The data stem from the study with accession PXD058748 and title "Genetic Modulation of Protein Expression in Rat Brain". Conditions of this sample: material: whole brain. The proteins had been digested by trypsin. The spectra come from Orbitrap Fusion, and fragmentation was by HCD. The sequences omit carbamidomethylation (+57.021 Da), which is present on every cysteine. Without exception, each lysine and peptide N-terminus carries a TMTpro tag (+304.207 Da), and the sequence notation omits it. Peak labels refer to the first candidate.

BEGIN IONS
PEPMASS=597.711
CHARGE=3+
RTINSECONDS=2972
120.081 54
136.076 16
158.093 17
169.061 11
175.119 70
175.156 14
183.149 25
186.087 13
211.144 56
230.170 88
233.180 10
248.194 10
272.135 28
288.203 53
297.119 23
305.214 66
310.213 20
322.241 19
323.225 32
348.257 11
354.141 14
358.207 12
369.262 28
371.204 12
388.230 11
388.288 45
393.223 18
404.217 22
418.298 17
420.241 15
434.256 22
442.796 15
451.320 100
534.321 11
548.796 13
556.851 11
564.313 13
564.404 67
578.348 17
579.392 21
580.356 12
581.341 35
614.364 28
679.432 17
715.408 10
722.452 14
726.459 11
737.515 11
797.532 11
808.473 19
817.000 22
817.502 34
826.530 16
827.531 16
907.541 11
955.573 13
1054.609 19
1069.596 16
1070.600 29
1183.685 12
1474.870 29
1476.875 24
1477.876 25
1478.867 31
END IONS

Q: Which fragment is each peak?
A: immonium F 120.08, whole tag 305.21, b1++ 369.26, b2++ 442.80, y1 451.32, b4++ 556.85, y2 564.40, b5++ 614.36, y3 679.43, b1 737.52, y4 808.47, y5 907.54, y6 1054.61

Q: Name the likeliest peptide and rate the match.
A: {"KFVEDLK": "strong, 95%"}

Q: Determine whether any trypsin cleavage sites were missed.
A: 1 (after K1).